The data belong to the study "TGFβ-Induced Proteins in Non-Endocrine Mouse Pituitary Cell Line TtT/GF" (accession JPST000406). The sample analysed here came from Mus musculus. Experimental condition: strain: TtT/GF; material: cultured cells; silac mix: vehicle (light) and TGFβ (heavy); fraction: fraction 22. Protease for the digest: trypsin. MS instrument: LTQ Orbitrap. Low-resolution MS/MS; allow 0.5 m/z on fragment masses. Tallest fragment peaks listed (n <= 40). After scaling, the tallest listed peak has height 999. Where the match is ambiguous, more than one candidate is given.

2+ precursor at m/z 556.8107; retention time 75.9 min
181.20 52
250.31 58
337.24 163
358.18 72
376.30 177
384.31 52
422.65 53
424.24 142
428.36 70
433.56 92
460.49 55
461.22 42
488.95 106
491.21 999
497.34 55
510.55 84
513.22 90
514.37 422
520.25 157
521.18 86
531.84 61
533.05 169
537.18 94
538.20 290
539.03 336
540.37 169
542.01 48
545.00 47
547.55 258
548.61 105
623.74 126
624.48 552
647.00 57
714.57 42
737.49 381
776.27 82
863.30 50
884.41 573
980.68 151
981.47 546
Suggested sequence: MPFLSISSPK[+6.0201]
How sure: 0.99
Runners-up: none found
Chemical formula: C45[13C]6H83N11O14S
Calculated monoisotopic mass: 1111.6043 Da
Share of listed intensity explained: 62%
Protein match: AHNAK nucleoprotein (Ahnak, E9Q616)
Protein positions: 3133-3142
Protein's organism: Mus musculus
Measured neutral mass: 1111.607 Da
Identified fragments: 491.21 y(9)++, 884.41 y(8), 624.48 y(6), 981.47 y(9), 737.49 y(7), 547.55 precursor-H2O++, 376.30 b(3), 337.24 y(3), 520.25 y(5)-NH3, 424.24 y(4), 488.95 b(4), 537.18 y(5), 776.27 b(7), 358.18 b(3)-H2O, 250.31 y(2), 863.30 b(8), 461.22 a(4)